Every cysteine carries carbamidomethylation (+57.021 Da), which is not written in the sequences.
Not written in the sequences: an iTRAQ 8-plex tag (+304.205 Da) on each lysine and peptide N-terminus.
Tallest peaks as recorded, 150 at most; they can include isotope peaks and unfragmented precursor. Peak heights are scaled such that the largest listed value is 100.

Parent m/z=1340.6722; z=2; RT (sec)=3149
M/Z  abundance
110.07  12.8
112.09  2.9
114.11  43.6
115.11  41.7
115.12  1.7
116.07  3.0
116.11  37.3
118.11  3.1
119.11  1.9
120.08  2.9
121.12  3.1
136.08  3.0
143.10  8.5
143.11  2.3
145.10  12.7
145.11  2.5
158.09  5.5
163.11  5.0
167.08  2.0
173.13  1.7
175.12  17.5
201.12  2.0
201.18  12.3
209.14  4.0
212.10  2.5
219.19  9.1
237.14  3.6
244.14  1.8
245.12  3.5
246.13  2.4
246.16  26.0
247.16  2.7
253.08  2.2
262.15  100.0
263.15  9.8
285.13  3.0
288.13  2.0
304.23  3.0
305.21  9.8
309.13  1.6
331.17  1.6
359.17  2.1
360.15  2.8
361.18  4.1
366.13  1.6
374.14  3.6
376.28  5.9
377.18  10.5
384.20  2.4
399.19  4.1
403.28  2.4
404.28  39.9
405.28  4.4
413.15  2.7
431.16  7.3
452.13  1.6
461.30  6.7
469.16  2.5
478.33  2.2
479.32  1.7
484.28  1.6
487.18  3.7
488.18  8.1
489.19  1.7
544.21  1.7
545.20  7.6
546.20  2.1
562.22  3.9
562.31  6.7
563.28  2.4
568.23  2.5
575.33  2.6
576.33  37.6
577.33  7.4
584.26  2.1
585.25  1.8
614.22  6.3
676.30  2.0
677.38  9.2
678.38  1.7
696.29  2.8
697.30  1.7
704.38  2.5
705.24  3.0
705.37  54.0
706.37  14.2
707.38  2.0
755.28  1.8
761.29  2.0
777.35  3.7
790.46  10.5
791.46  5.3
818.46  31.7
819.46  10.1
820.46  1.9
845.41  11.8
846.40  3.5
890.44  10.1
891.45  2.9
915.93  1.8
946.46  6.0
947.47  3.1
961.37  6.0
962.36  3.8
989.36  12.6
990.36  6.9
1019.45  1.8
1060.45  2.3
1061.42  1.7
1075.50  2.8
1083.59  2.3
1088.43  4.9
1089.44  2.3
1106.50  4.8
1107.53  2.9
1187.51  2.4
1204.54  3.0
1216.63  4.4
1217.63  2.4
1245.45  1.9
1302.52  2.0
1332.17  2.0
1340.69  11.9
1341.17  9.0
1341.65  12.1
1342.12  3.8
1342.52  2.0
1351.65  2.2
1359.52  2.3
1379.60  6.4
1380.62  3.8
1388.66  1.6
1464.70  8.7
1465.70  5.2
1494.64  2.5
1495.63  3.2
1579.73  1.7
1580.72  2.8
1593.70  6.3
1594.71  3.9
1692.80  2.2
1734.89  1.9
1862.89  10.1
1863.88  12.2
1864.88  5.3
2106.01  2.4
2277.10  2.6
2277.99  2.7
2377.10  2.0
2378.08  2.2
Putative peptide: VGDEIPSVDLFEETPANSVN(deam)SR
Posterior probability: 99%
Modifications: deamidation on N20
Monoisotopic mass: 2679.3182 Da
Precursor error: +4.3 ppm
Intensity explained: 61%
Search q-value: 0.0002
Neutral mass: 2679.330 Da
Annotation:
imm R-NH3: 112.09
tag reporter: 114.11
tag reporter: 115.11
tag reporter: 115.12
tag reporter: 116.11
tag reporter: 118.11
tag reporter: 119.11
tag reporter: 121.12
y1-NH3: 158.09
y1: 175.12
y2-H2O: 244.14
y2-NH3: 245.12
y2: 262.15
y2 13C: 263.15
cleaved tag: 305.21
y3-H2O: 359.17
y3-NH3: 360.15
a1: 376.28
y3: 377.18
internal PSVD: 399.19
b1: 404.28
b1 13C: 405.28
b2: 461.30
y5: 563.28
b3: 576.33
b3 13C: 577.33
internal PANSVN(deam): 584.26
y12++: 676.30
b4: 705.37
b4 13C: 706.37
b4 13C2: 707.38
a5: 790.46
a5 13C: 791.46
b5: 818.46
b5 13C: 819.46
b5 13C2: 820.46
y8: 845.41
y9: 946.46
y9 13C: 947.47
y10: 1075.50
b8-H2O: 1083.59
y11-NH3: 1187.51
y11: 1204.54
b9: 1216.63
b9 13C: 1217.63
parent-NH3++: 1332.17
y13: 1464.70
y13 13C: 1465.70
y14: 1579.73
y14 13C: 1580.72
b13: 1734.89
y17: 1862.89
y17 13C: 1863.88
y17 13C2: 1864.88

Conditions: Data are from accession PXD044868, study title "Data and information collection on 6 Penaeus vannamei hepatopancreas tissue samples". Species: Penaeus vannamei. Proteolysis: trypsin. Spectra from Q Exactive HF.